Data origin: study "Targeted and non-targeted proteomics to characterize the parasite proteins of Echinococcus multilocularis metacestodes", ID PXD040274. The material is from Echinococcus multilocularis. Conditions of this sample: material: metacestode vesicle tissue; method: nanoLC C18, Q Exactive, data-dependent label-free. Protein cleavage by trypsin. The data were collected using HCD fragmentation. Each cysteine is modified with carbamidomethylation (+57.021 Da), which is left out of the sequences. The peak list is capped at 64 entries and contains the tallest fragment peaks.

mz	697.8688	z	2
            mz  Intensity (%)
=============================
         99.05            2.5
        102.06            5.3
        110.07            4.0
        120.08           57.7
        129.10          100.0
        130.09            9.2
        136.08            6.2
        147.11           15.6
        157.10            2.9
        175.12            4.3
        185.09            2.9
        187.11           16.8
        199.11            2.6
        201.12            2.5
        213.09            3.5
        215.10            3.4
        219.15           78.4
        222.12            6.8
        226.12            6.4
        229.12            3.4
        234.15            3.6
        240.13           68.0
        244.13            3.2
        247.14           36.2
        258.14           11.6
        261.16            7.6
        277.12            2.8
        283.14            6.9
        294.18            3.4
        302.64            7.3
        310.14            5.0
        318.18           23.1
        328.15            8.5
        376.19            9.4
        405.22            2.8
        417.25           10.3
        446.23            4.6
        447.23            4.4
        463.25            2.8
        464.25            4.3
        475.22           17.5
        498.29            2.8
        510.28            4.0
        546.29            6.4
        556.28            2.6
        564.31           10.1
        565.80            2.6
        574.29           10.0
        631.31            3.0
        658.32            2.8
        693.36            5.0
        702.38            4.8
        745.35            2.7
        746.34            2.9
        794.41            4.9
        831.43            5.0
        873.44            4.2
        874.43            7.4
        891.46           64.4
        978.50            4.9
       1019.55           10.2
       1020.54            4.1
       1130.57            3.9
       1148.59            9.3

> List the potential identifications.
FVEKPTEFVGNK
Confidence: almost certain, 99%
Alternatives: none

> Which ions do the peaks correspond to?
ion	m/z
imm E	102.06
imm F	120.08
y1-H2O	129.10
y1-NH3	130.09
y1	147.11
internal-VG	157.10
internal-PT	199.11
internal-VE-CO	201.12
a2	219.15
internal-VE	229.12
internal-EK-H2O	240.13
y2-NH3	244.13
b2	247.14
internal-EK	258.14
y2	261.16
internal-EF	277.12
internal-PTE-H2O	310.14
y3	318.18
internal-PTE	328.15
b3	376.19
y4	417.25
y8²⁺	446.23
internal-PTEF	475.22
y9²⁺	510.28
y5	564.31
y10-H2O²⁺	565.80
internal-PTEFV	574.29
internal-PTEFVG	631.31
y6	693.36
b6	702.38
y7	794.41
b7	831.43
y8-H2O	873.44
y8-NH3	874.43
y8	891.46
b8	978.50
y9	1019.55
y10	1148.59